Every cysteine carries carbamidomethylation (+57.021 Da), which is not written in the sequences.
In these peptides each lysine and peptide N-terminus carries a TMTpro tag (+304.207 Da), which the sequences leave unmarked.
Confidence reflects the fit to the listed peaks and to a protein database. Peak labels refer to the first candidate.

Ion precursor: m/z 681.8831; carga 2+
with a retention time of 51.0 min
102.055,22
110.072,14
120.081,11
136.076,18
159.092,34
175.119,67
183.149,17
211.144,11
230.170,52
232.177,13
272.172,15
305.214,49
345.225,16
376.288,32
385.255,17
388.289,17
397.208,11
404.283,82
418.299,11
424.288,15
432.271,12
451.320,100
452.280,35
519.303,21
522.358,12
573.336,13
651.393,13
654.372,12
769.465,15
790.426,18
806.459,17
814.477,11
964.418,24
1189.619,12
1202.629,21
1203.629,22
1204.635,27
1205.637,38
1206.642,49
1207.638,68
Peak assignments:
175.119 → y1 +R
345.225 → y3 +AV
573.336 → y5 +VE
790.426 → b4
102.055 → imm E
305.214 → tag ion
Best hit: NLEEVEAVR [highly likely, 90%]
PTMs: only the fixed ones | Theoretical neutral mass: 1361.7475 Da | Precursor mass error: +3.0 ppm | Explained intensity: 17% | Bond coverage: 3 of 8 | Organism: Arabidopsis thaliana | Measured neutral mass: 1361.752 Da

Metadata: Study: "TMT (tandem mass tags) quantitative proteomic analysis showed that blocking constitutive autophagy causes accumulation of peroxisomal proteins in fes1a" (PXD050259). The sample is from Arabidopsis thaliana. Sample conditions: material: seedlings; medium: MS solid medium. Proteins were subjected to digestion with trypsin. Fragment spectra were generated by HCD and measured on Q Exactive HF.